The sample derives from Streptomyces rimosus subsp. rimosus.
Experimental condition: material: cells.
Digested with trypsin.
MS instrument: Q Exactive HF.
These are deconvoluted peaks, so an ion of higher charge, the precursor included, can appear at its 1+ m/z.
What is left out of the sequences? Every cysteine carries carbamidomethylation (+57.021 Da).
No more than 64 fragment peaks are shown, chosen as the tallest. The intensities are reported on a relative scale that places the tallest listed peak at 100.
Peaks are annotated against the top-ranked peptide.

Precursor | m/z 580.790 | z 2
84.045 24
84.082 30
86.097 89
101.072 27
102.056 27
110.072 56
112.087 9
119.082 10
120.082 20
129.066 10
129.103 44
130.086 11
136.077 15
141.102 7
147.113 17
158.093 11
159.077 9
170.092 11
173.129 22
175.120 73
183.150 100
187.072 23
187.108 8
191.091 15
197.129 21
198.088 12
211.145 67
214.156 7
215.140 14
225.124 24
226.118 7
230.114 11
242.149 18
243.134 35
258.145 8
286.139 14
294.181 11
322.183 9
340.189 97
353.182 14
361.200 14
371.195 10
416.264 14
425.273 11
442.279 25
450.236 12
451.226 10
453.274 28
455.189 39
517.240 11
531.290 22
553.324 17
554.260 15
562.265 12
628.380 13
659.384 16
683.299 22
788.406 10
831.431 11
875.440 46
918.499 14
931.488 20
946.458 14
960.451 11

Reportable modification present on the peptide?
No, nothing to report.

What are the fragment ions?
y1+ +R: 175.120
y4+ +PVA: 442.279
y6+ +SV: 628.380
y7+ +C: 788.406
y8+ +S: 875.440
b2+ +DA: 187.072
b3+ +V: 286.139
y1-NH3+: 158.093
a2+: 159.077
a3+: 258.145
immonium R-NH3: 112.087

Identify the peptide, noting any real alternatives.
DAVSCSVPVAR
Conf.: almost certain
Competing matches: none in contention